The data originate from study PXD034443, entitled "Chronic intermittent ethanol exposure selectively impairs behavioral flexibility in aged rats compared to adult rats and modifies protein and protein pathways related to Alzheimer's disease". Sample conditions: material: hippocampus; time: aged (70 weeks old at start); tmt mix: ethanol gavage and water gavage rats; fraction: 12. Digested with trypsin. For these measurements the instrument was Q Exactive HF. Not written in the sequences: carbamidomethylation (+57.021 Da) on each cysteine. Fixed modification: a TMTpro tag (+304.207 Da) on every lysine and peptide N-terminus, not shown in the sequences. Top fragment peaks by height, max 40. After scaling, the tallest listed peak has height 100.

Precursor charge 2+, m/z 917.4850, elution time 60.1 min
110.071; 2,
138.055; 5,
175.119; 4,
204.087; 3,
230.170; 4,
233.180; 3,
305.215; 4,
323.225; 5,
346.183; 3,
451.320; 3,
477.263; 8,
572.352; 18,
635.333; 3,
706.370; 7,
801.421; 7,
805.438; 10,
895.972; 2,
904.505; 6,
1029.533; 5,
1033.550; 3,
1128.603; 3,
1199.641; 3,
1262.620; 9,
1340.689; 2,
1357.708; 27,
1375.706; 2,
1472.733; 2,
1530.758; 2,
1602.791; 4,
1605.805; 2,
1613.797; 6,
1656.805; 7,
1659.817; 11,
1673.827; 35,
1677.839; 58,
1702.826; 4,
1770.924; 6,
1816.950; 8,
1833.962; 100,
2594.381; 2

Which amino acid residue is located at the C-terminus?
Arginine, written R.

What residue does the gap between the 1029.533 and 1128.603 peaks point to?
Spacing 99.070 -> valine (V), residue mass 99.068.

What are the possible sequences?
1. GDGTAVVENDIIGNR (firm, 99%)

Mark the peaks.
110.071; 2 unassigned,
138.055; 5 unassigned,
175.119; 4 y1,
204.087; 3 unassigned,
230.170; 4 unassigned,
233.180; 3 unassigned,
305.215; 4 tag ion,
323.225; 5 unassigned,
346.183; 3 y3,
451.320; 3 unassigned,
477.263; 8 b2,
572.352; 18 y5,
635.333; 3 b4,
706.370; 7 b5,
801.421; 7 y7,
805.438; 10 b6,
895.972; 2 unassigned,
904.505; 6 b7,
1029.533; 5 y9,
1033.550; 3 b8,
1128.603; 3 y10,
1199.641; 3 y11,
1262.620; 9 b10,
1340.689; 2 y13-NH3,
1357.708; 27 y13,
1375.706; 2 b11,
1472.733; 2 y14,
1530.758; 2 unassigned,
1602.791; 4 unassigned,
1605.805; 2 unassigned,
1613.797; 6 unassigned,
1656.805; 7 unassigned,
1659.817; 11 unassigned,
1673.827; 35 unassigned,
1677.839; 58 unassigned,
1702.826; 4 unassigned,
1770.924; 6 unassigned,
1816.950; 8 unassigned,
1833.962; 100 precursor,
2594.381; 2 unassigned

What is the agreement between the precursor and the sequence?
Theoretical m/z = 917.4849, thus error = +0.1 ppm.

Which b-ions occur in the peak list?
b2, b4, b5, b6, b7, b8, b10 and b11.

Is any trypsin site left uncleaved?
None.

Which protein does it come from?
F-box protein 10 (Fbxo10, A0ABK0LMG6), residues 837 to 851.